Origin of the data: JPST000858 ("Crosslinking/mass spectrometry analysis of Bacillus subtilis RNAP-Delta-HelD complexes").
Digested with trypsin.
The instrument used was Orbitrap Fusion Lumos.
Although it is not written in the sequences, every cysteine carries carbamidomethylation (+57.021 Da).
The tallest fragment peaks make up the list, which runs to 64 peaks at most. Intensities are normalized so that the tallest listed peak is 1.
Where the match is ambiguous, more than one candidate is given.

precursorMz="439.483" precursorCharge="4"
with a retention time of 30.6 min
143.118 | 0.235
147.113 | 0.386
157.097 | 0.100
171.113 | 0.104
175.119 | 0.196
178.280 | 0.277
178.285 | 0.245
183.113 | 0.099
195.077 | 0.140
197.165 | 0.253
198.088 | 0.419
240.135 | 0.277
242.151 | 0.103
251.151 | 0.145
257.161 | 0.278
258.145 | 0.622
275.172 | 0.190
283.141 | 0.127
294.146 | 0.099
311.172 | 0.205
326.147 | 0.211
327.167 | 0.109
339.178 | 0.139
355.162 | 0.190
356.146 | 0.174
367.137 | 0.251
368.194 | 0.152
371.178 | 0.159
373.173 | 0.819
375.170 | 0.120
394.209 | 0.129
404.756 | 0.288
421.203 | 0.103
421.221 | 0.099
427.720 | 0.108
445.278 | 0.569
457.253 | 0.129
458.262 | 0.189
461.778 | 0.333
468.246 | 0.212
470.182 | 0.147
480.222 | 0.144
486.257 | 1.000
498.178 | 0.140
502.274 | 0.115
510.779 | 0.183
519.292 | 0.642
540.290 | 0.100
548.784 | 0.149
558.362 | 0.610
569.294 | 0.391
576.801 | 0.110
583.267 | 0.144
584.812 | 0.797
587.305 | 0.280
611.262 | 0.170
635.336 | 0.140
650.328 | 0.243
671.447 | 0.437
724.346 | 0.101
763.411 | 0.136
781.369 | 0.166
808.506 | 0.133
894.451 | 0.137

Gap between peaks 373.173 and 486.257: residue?
The interval measures 113.084 and matches leucine or isoleucine (L/I), residue mass 113.084.

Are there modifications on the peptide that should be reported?
None to report.

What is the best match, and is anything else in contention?
KEDLTMDNHLLGLQK
How sure: 99%

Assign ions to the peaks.
- int(LG-CO), 143.118
- y1, 147.113
- int(LG), 171.113
- b2-H2O, 240.135
- int(LQ), 242.151
- int(HL), 251.151
- y2-H2O, 257.161
- b2, 258.145
- y2, 275.172
- b3-H2O, 355.162
- b3-NH3, 356.146
- int(DNH), 367.137
- b3, 373.173
- y7++, 404.756
- y4, 445.278
- a4, 458.262
- y8++, 461.778
- b4-H2O, 468.246
- int(DNHL), 480.222
- b4, 486.257
- int(MDNH), 498.178
- y9-NH3++, 510.779
- y9++, 519.292
- y5, 558.362
- b5-H2O, 569.294
- y10++, 584.812
- b5, 587.305
- y11++, 635.336
- y6, 671.447
- y7, 808.506

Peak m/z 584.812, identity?
The ion at m/z 584.812 is y10++, corresponding to the last 10 residues (MDNHLLGLQK), charge 2+.